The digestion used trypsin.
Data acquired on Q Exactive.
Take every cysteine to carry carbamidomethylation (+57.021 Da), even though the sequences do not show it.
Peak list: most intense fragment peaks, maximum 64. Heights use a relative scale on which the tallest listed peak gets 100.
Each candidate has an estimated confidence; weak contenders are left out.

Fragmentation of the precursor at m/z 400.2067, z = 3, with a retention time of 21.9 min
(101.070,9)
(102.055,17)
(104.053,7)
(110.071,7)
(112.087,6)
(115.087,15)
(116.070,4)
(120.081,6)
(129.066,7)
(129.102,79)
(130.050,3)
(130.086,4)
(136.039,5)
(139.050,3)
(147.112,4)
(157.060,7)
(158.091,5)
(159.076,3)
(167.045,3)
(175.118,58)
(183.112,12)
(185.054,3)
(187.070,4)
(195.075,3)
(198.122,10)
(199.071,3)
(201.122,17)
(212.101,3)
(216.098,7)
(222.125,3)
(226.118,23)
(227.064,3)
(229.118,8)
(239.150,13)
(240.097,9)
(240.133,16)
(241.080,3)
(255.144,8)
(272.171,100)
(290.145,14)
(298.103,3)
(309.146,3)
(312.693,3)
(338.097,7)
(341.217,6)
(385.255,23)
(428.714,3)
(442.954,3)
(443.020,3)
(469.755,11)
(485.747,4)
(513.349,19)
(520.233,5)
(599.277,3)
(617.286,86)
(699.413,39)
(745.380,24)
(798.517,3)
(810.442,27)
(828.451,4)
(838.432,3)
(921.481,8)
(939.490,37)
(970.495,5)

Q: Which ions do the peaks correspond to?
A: 101.070 [imm(Q)] | 102.055 [imm(E)] | 112.087 [imm(R-NH3)] | 158.091 [y1-NH3] | 175.118 [y1] | 201.122 [a2] | 229.118 [b2] | 290.145 [y2] | 309.146 [y5^2] | 428.714 [y7-NH3^2] | 485.747 [y8^2] | 520.233 [y4] | 599.277 [y5-H2O] | 617.286 [y5] | 745.380 [y6] | 970.495 [y8]

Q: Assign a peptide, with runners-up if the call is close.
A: IDPQKPTEDR (confident)

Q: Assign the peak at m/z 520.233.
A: That peak, m/z 520.233, is y4: the last 4 residues (TEDR), charge 1+.

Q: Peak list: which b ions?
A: b2.